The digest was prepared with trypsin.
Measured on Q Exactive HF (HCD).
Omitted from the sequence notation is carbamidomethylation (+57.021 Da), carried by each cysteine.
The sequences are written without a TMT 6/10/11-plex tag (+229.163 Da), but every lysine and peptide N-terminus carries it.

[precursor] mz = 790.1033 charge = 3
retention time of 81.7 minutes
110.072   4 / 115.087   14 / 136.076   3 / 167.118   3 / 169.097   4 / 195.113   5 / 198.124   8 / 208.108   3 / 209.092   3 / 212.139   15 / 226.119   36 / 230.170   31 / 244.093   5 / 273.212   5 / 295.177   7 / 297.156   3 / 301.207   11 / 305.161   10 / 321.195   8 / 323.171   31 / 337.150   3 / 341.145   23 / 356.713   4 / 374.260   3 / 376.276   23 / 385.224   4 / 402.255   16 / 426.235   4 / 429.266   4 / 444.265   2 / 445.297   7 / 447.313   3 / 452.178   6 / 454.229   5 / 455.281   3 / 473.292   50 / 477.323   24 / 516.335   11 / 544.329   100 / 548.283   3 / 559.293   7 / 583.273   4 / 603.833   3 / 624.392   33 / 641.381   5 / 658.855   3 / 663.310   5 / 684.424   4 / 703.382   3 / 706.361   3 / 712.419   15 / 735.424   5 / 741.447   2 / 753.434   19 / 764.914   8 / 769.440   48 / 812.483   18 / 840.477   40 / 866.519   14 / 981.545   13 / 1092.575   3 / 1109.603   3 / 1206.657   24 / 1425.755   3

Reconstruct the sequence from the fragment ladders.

Neutral mass 2367.288 Da (precursor m/z 790.1033, 3+).

y series, C-terminal residue first, counted from water plus a proton (19.018):
y1 376.276: +357.258 = K(+229.16)
y2 477.323: +101.047 = T
y3 624.392: +147.069 = F
y4 753.434: +129.042 = E
y5 866.519: +113.085 = L/I
y6 981.545: +115.026 = D
y7 1109.603: +128.058 = Q
y8 1206.657: +97.054 = P
From the last y ion up to MH+: 1161.64 = residues left unassigned

b series, read from the N-terminus, starting from a proton (1.007):
b1 301.207: +300.200 = A with the terminal +229.16
b2 402.255: +101.048 = T
b3 473.292: +71.037 = A
b4 544.329: +71.037 = A
b5 641.381: +97.052 = P
b6 712.419: +71.038 = A
b7 769.440: +57.021 = G
b8 840.477: +71.037 = A

Joining the ladders at b 840.477 and y 1206.657: 322.17 = residues left unassigned

The steps fix ATAAPAGA[gap 322.17]PQDLEFTK, where a mass stands for residues that they leave open. I and L are not distinguished.

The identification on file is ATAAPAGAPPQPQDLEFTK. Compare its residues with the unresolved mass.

The gap of 322.17 is PPQ, calculated 322.164.
Total: 2367.284 Da calculated, 2367.288 Da from the precursor.

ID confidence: very high
Peak identities:
m/z 167.118: int(PP-CO)
m/z 169.097: int(AP)
m/z 195.113: int(PP)
m/z 198.124: int(PQ-CO)
m/z 226.119: int(PQ)
m/z 230.170: intact tag
m/z 244.093: int(QD)
m/z 273.212: a1+
m/z 297.156: int(APAG)
m/z 301.207: b1+
m/z 323.171: int(PPQ)
m/z 341.145: int(PQD)
m/z 374.260: a2+
m/z 376.276: y1+
m/z 402.255: b2+
m/z 445.297: a3+
m/z 454.229: int(PQDL)
m/z 455.281: b3-H2O+
m/z 473.292: b3+
m/z 477.323: y2+
m/z 516.335: a4+
m/z 544.329: b4+
m/z 548.283: int(PPQPQ)
m/z 583.273: int(PQDLE)
m/z 603.833: y8++
m/z 624.392: y3+
m/z 641.381: b5+
m/z 658.855: y9-H2O++
m/z 663.310: int(PPQPQD)
m/z 684.424: a6+
m/z 712.419: b6+
m/z 735.424: y4-H2O+
m/z 741.447: a7+
m/z 753.434: y4+
m/z 764.914: y11++
m/z 769.440: b7+
m/z 812.483: a8+
m/z 840.477: b8+
m/z 866.519: y5+
m/z 981.545: y6+
m/z 1092.575: y7-NH3+
m/z 1109.603: y7+
m/z 1206.657: y8+